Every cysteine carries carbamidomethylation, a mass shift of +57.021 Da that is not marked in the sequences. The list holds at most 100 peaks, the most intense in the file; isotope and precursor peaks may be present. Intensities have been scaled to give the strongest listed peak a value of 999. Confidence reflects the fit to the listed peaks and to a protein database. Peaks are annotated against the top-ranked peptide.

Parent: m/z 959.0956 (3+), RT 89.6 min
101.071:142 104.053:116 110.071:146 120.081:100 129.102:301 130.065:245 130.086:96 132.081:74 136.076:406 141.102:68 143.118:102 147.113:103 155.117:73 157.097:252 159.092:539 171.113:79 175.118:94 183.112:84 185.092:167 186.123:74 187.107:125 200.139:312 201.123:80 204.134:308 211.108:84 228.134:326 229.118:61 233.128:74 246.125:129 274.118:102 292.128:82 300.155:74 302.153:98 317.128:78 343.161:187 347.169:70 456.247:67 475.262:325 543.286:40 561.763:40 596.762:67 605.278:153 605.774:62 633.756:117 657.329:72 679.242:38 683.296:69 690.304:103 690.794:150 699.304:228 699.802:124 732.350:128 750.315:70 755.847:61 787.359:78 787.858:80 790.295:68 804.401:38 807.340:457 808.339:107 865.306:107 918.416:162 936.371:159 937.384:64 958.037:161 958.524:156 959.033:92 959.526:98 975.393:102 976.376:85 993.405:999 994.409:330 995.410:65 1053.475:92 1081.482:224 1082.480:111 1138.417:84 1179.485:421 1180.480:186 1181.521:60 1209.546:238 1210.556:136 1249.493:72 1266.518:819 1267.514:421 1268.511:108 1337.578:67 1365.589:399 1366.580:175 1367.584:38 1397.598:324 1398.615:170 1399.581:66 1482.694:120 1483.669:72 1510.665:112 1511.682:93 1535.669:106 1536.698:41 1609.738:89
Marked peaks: y1 +K = 147.113, y2 +G = 204.134, y4 +RD = 475.262, y6 +CD = 750.315, y7 +G = 807.340, y8 +E = 936.371, y9 +G = 993.405, y10 +W = 1179.485, y11 +S = 1266.518, y11++ = 633.756, y12 +V = 1365.589, y12++ = 683.296, y14 +GI = 1535.669, b2 +SP = 185.092, b6 = 732.350, b7 +W = 918.416, b8 +Y = 1081.482, b9 +Q = 1209.546, b9++ = 605.278, b11 +MG = 1397.598, b11++ = 699.304, b12 +I = 1510.665, b12++ = 755.847, b13 +V = 1609.738, y1-H2O = 129.102, y1-NH3 = 130.086, y2-H2O = 186.123, y2-NH3 = 187.107, y9-H2O = 975.393, y9-NH3 = 976.376, y11-NH3 = 1249.493, y22-NH3++ = 1337.578, b9-NH3++ = 596.762, b11-H2O++ = 690.304, b11-NH3++ = 690.794, a2 = 157.097, a12 = 1482.694, int GI-CO = 143.118, int GI = 171.113, int SW-CO = 246.125, int SW = 274.118, int YQ = 292.128, int MGI = 302.153, int QMG = 317.128, immonium Q = 101.071, immonium M = 104.053, immonium Y = 136.076, immonium W = 159.092, b9++ isotope = 605.774, b11++ isotope = 699.802, y7 isotope = 808.339, y9 isotope = 994.409, y9 2nd isotope = 995.410, b8 isotope = 1082.480, y10 isotope = 1180.480, b9 isotope = 1210.556, y11 isotope = 1267.514, y11 2nd isotope = 1268.511
Assignment: SPYNNRWYQMGIVSWGEGCDRDGK 99%
Formula: C124H179N37O39S2; Precursor error: +1.6 ppm; Cleavages seen: 17 of 23; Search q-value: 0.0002; Organism: Bos taurus; Precursor neutral mass: 2874.265 Da

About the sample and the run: Species listed for the study: Homo sapiens and Mus musculus. Digestion protease: trypsin. Dissociation method: HCD.